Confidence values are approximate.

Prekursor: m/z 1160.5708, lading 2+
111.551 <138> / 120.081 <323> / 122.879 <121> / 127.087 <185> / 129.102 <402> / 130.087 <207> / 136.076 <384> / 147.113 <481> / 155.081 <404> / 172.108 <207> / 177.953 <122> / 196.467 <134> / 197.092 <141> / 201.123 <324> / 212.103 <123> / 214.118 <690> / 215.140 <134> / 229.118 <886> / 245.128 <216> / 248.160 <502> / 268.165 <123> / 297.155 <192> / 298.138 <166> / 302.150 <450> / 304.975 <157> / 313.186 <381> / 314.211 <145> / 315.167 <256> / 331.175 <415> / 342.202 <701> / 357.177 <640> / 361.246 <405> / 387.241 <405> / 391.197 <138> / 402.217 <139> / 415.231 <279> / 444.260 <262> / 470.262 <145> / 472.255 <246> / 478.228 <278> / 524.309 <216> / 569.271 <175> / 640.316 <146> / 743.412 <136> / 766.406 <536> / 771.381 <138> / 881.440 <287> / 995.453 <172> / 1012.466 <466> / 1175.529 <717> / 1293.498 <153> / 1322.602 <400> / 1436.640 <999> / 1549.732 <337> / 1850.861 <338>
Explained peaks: 147.11 = y1, 248.16 = y2, 361.25 = y3, 524.31 = y4, 766.41 = y6, 881.44 = y7, 1012.47 = y8, 1175.53 = y9, 1322.60 = y10, 1436.64 = y11, 1549.73 = y12, 1850.86 = y15, 229.12 = b2, 342.20 = b3, 470.26 = b5, 129.10 = y1-H2O, 130.09 = y1-NH3, 995.45 = y8-NH3, 201.12 = a2, 314.21 = a3, 127.09 = internal-GP-CO, 155.08 = internal-GP, 212.10 = internal-GPG, 215.14 = internal-LT, 302.15 = internal-PGF, 357.18 = internal-DIAG, 415.23 = internal-PGFI, 120.08 = immonium F, 136.08 = immonium Y
Match: LDIAGPGFINFYMN(+0.98)NQYLTK
How sure: 95%
PTMs: deamidation on N14
Monoisotopic mass: 2319.1246 Da
Share of listed intensity explained: 67%
Backbone bonds with an ion: 14 of 19
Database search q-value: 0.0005
Protein's organism: Bacillus subtilis
Precursor neutral mass: 2319.127 Da
Residues whose order the peaks leave open: L1-D2, A4-G5, P6-F8, N15-Q16

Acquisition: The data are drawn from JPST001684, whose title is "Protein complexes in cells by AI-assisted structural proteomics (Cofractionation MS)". The sample material stems from Bacillus subtilis subsp. subtilis str. 168. The protease used was trypsin. What were the spectra measured on? Q Exactive.